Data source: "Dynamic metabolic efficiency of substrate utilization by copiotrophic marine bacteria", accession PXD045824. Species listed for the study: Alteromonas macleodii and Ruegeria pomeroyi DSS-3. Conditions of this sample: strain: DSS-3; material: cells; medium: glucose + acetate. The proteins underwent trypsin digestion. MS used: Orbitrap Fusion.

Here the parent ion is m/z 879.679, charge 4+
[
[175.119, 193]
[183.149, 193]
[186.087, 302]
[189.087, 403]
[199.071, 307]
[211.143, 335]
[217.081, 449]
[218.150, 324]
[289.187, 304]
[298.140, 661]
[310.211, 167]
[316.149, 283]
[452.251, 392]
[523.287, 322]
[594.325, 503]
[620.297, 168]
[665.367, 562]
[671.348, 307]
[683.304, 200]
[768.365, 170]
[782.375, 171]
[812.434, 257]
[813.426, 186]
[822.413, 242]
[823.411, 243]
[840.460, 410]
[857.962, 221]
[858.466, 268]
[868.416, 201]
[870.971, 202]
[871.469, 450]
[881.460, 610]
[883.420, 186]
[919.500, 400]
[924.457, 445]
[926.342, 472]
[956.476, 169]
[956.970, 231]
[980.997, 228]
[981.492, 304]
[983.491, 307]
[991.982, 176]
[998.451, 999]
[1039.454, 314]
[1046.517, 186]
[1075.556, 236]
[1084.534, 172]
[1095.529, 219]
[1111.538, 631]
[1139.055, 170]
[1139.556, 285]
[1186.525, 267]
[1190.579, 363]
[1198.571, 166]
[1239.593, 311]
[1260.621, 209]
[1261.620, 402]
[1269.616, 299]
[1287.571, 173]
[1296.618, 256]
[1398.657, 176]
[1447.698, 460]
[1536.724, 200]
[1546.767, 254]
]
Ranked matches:
* DTVAQRPDDIQGQMLLAQHEANTGNFAAAYAAK (confident)
Modified residues: none; Molecular formula: C150H235N45O51S; Calculated mass: 3514.6899 Da; Bonds covered: 24 of 32; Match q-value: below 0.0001; Species: Ruegeria pomeroyi; Measured neutral mass: 3514.687 Da; Residues the ladder does not order: D1-T2, A4-R6, P7-D8, L16-Q18, G24-N25, A32-K33
Assigned peaks: 998.451 b9, 298.140 b3-H2O, 1111.538 b10, 665.367 y7, 594.325 y6, 217.081 b2, 924.457 y18²⁺, 189.087 a2, 452.251 y4, 218.150 y2, 523.287 y5, 1239.593 b11, 671.348 b6, 199.071 b2-H2O, 983.491 y10, 981.492 y19²⁺ isotope, 289.187 y3, 186.087 QG internal, 1269.616 y13, 1139.556 y22²⁺ isotope, 316.149 b3, 812.434 y8, 1296.618 b12, 980.997 y19²⁺, 883.420 b8, 1046.517 y20²⁺, 1398.657 y14, 1084.534 y11, 768.365 y15²⁺, 1139.055 y22²⁺, 620.297 b11²⁺, 1198.571 y12